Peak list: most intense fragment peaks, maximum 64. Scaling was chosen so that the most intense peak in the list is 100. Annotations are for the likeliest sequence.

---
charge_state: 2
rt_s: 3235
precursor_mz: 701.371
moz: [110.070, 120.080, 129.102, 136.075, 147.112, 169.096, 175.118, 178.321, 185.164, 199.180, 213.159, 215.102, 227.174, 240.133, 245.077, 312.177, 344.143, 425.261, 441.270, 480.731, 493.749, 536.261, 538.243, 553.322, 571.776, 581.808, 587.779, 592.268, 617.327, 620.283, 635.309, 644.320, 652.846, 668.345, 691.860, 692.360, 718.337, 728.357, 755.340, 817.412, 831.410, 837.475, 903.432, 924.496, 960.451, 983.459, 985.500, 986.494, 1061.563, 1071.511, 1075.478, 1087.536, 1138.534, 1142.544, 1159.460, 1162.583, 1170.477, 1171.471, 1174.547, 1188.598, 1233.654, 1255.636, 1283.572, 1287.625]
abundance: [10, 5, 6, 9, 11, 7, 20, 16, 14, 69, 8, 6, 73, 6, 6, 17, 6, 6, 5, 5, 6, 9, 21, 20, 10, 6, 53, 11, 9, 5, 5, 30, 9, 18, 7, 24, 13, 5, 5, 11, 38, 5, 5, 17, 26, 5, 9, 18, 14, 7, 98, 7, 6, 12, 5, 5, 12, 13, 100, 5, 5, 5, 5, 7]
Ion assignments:
- 110.070: Imm-H
- 129.102: y1-18
- 136.075: Imm-Y
- 147.112: y1
- 169.096: b2
- 240.133: b3
- 536.261: b10^2+
- 571.776: b11^2+
- 581.808: y10^2+
- 617.327: y11^2+
- 644.320: y12-17^2+
- 652.846: y12^2+
- 692.360: prec-18^2+
- 837.475: y7
- 924.496: y8
- 1061.563: y9
- 1071.511: b10
- 1142.544: b11
- 1233.654: y11
- 1255.636: b12
Hits: {"PAATHSYTIEALK": 0.99}
Molecular formula: C63H100N16O20
Theoretical neutral mass: 1400.7300 Da
Measured neutral mass: 1400.727 Da
Peptide ends: one end was not made by the enzyme

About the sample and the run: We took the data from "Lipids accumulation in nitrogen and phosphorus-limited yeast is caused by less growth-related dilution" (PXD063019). The study covers Yarrowia lipolytica and Rhodotorula toruloides. Recorded for this sample: strain: IFO0880; material: cells; method: label-free data-dependent acquisition, Orbitrap Fusion Lumos. The enzyme used for digestion was trypsin. Fragmentation method: HCD.